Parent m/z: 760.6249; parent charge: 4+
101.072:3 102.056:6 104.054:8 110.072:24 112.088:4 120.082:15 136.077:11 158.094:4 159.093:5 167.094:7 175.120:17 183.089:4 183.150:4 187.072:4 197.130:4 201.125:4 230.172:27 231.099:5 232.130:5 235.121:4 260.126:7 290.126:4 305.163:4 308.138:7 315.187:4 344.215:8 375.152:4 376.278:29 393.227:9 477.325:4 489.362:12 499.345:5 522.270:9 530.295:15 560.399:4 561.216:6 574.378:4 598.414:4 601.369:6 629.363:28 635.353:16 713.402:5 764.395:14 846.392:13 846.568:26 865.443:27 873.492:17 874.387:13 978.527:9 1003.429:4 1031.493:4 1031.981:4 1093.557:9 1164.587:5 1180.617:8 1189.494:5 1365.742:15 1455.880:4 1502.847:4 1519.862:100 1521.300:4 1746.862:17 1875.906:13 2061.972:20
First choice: (tmt)-NWVMIP(ox)H(cam)VTNHDEADITELEAFR
Probability correct: 60%
Close rivals: (tmt)-NWVM(ox)IPH(cam)VTNHDEADITELEAFR 10%; none of these 30%
Same sequence; the site is what is uncertain.
Neutral mass: 3038.470 Da
Fragment ions (top candidate): 102.056 imm E; 104.054 imm M; 110.072 imm H; 112.088 imm R-17; 120.082 imm F; 158.094 y1-17; 159.093 imm W; 175.120 y1; 187.072 internal-AD; 201.125 internal-VT; 230.172 whole tag; 231.099 internal-TE; 305.163 y2-17; 308.138 internal-P(ox)H(cam); 344.215 b1; 393.227 y3; 522.270 y4; 530.295 b2; 601.369 a3; 629.363 b3; 635.353 y5; 764.395 y6; 865.443 y7; 873.492 b5; 978.527 y8; 1031.493 b15^2; 1093.557 y9; 1164.587 y10; 1180.617 b7; 1746.862 b12; 1875.906 b13; 2061.972 b15

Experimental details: The biological source of the sample is Cupriavidus necator H16. Sample conditions: strain: H16; material: cells. Cleaved with trypsin. The mass spectrometer used for acquisition was Q Exactive. Note that fragments of known charge are reported as if singly charged.